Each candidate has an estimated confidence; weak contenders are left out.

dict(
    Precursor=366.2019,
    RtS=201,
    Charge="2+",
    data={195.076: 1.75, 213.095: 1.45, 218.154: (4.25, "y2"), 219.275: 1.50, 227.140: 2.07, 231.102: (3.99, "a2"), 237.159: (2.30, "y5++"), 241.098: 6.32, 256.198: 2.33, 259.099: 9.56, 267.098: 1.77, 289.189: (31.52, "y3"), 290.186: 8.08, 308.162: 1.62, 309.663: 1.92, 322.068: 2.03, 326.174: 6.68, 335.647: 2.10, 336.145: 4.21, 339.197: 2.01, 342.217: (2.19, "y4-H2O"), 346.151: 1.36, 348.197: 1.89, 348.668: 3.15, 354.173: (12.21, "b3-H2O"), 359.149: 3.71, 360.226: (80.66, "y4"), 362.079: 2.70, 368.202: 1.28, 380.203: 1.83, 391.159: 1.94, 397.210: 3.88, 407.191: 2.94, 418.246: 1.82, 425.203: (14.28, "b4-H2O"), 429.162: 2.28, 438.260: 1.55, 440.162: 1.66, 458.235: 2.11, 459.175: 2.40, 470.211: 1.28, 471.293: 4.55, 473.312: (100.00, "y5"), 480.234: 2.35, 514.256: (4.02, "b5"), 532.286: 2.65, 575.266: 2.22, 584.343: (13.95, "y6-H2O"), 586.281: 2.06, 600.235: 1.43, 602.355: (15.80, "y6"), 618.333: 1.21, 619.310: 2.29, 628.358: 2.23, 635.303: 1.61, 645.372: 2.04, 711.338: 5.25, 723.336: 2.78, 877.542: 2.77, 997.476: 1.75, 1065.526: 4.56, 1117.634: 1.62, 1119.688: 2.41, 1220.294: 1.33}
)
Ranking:
1) EELAAAK (99%)
Elemental formula: C31H54N8O12; Calculated monoisotopic mass: 730.3861 Da; Mass error: +4.3 ppm; Bond coverage: 5 of 6; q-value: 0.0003; Residues the ladder does not order: A6-K7

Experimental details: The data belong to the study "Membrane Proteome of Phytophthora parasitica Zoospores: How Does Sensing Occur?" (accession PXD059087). Species sampled: Phytophthora nicotianae. Conditions of this sample: material: zoospore flagella membrane fraction; time: zoospore stage; medium: V8 liquid medium, then 2% water agar for 7 days, zoospores released in water; extract: membrane-enriched (Mem-PER), SDS-PAGE gel band in-gel tryptic digest. Proteins were proteolysed with trypsin. Mass spectrometer used: timsTOF Pro.